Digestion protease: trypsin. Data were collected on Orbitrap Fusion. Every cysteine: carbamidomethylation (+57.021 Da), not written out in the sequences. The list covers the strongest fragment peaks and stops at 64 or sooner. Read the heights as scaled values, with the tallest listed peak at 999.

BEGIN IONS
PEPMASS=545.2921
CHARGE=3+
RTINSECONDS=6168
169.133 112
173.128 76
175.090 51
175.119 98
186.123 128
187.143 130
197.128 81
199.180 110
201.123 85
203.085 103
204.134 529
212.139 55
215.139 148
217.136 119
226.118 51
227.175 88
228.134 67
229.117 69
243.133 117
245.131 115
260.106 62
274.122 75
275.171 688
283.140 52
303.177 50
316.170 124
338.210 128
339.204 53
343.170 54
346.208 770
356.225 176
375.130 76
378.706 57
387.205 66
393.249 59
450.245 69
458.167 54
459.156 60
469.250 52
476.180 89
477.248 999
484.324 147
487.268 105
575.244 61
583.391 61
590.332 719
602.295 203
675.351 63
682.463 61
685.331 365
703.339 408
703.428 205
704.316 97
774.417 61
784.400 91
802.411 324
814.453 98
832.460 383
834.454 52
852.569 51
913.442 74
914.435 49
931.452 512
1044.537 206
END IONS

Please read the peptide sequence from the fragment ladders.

The precursor has m/z 545.2921 and charge 3+, which gives a neutral mass of 1632.854 Da.

y series (read from the C-terminus; start 19.018, water plus a proton):
y2 204.134: +185.116 = a mass that would fit G + K
y3 275.171: +71.037 = A
y4 346.208: +71.037 = A
y5 477.248: +131.040 = M
y6 590.332: +113.084 = L/I
y8 832.460: +242.128 = a mass that would fit E + L/I, or K + N
From the final y ion to the whole peptide (MH+): 801.40 = a gap that this step does not resolve

b series read N-terminus first; origin at a proton (1.007):
b(n) 356.225: +355.218 = a gap that this step does not resolve
b(n) 487.268: +131.043 = M
b(n) 602.295: +115.027 = D
b(n) 703.339: +101.044 = T
b(n) 802.411: +99.072 = V
b(n) 931.452: +129.041 = E
b(n) 1044.537: +113.085 = L/I

Putting the steps together: [355.218]MDTVELLMAA[185.116]. This is not a full sequence. I and L are not distinguished.

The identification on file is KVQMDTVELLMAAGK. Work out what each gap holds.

355.218: KVQ, 355.222 by calculation
185.116: GK, 185.116 by calculation
The whole peptide comes to 1632.858 Da, against 1632.854 measured.

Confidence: 0.99
Explained peaks:
y_5: 477.248
y_4: 346.208
y_6: 590.332
y_3: 275.171
y_2: 204.134
b_8: 931.452
b_6: 703.339
y_8: 832.460
b_6-H2O: 685.331
b_7: 802.411
b_9: 1044.537
b_5: 602.295
b_3: 356.225
internal EL-CO: 215.139
y_2-H2O: 186.123
internal LMA: 316.170
internal LM-CO: 217.136
internal EL: 243.133
internal LM: 245.131
internal LL-CO: 199.180
b_4: 487.268
internal MA: 203.085
y_8-H2O: 814.453
b_7-H2O: 784.400
internal QMDT: 476.180
internal LL: 227.175
internal TV: 201.123
internal TV-CO: 173.128
internal QMD: 375.130
internal MAA: 274.122
b_8-H2O: 913.442
internal VE: 229.117
internal VQ: 228.134
internal LMAA: 387.205
a_6: 675.351
internal QM: 260.106
a_7: 774.417
b_6-H2O 2+: 343.170
b_3-NH3: 339.204
internal MA-CO: 175.090
b_8-NH3: 914.435